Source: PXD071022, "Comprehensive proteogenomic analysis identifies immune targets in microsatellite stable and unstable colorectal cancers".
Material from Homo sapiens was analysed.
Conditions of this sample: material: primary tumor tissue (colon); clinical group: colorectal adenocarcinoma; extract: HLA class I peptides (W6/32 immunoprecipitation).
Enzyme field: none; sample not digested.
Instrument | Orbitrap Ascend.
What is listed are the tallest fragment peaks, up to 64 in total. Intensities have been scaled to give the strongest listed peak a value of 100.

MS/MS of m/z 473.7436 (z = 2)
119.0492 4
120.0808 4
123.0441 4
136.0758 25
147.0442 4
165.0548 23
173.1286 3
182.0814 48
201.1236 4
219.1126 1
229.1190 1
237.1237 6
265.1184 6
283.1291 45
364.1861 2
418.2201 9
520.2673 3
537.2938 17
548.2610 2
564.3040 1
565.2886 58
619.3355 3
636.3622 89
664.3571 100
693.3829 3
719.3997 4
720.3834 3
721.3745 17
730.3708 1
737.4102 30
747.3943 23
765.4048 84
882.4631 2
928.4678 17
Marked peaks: imm(F) 120.0808; imm(Y) 136.0758; int. VT-CO 173.1286; y1 182.0814; int. VT 201.1236; y2-H2O 265.1184; y2 283.1291; y3-H2O 364.1861; b4 418.2201; a5 537.2938; b5-NH3 548.2610; b5 565.2886; a6 636.3622; b6 664.3571; a7 737.4102; b7-H2O 747.3943; b7 765.4048
ID: RGFGFVTY
P(correct): 0.99
Share of listed intensity explained: 85%; Cleavages seen: 4 of 7; Order not shown by the fragments: R1-G4